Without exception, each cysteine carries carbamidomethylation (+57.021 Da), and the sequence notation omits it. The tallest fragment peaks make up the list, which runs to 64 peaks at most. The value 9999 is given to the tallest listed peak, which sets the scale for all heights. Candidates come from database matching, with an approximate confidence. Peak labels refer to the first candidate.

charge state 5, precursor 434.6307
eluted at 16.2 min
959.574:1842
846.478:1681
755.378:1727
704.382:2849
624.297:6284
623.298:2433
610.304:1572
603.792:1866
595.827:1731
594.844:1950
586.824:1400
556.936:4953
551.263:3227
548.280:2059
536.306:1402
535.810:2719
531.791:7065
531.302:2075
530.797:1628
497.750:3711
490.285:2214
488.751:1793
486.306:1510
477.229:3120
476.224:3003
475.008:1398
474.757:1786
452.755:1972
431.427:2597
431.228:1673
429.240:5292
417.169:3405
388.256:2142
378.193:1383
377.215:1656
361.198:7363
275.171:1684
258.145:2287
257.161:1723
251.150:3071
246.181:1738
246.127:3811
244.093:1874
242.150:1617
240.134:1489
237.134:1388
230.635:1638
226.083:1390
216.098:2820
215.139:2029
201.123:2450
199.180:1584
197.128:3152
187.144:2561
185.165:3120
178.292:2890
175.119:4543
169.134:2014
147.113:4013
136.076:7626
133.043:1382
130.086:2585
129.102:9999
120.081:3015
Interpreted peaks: 147.113 (y1 +K), 275.171 (y2 +Q), 388.256 (y3 +I), 377.215 (y6 2+ +HDL), 530.797 (y9 2+ +HVA), 556.936 (b14 3+), 129.102 (y1-H2O), 130.086 (y1-NH3), 257.161 (y2-H2O), 258.145 (y2-NH3), 133.043 (a1), 246.127 (a2), 431.228 (parent-NH3 5+), 431.427 (parent-NH3 5+ iso1), 531.302 (y9 2+ iso1)
Peptide matches:
- CLHEDKNLVHVAHDLIQK: 0.90
Mods: only the fixed ones; Monoisotopic mass: 2168.1161 Da; Cleavages seen: 6 of 17; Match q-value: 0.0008; Source protein: Protein FAM118B (Fam118b, Q8C569)

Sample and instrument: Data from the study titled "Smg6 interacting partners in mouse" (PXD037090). Organism: Mus musculus. The protease here was trypsin. Setup: LTQ Orbitrap Elite, HCD.